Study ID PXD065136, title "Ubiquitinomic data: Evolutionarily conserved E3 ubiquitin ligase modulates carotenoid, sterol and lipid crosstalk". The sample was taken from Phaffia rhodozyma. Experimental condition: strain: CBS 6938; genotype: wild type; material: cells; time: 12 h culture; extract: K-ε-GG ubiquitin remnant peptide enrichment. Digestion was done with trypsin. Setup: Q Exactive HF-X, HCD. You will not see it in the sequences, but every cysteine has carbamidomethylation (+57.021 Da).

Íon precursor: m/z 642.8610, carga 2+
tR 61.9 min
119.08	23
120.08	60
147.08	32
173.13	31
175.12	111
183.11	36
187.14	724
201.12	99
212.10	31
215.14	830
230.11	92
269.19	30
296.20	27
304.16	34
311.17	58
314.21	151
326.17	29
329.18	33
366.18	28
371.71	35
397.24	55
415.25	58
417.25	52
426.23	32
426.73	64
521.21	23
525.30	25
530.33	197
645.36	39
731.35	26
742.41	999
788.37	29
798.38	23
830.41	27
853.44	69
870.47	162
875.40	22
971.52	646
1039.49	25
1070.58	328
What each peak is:
742.41 → y6+
215.14 → b2+
187.14 → a2+
971.52 → y8+
1070.58 → y9+
530.33 → y4+
870.47 → y7+
314.21 → b3+
175.12 → y1+
201.12 → internal VT
230.11 → internal TQ
853.44 → y7-NH3+
426.73 → y7-H2O++
311.17 → internal VTQ-H2O
415.25 → b4+
397.24 → b4-H2O+
417.25 → y3+
645.36 → y5+
183.11 → internal VT-H2O
371.71 → y6++
304.16 → y2+
329.18 → internal VTQ
426.23 → internal VTQP
173.13 → internal VT-CO
212.10 → internal TQ-H2O
326.17 → internal PDI
296.20 → b3-H2O+
525.30 → b5-H2O+
Ranking:
1. TLVTQPDIIER, probability 0.99
Modifications: none | Chemical formula: C56H97N15O19 | Precursor error: -0.8 ppm | Bonds covered: 9 of 10 | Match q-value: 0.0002 | Organism: Phaffia rhodozyma | Order not shown by the fragments: T1-L2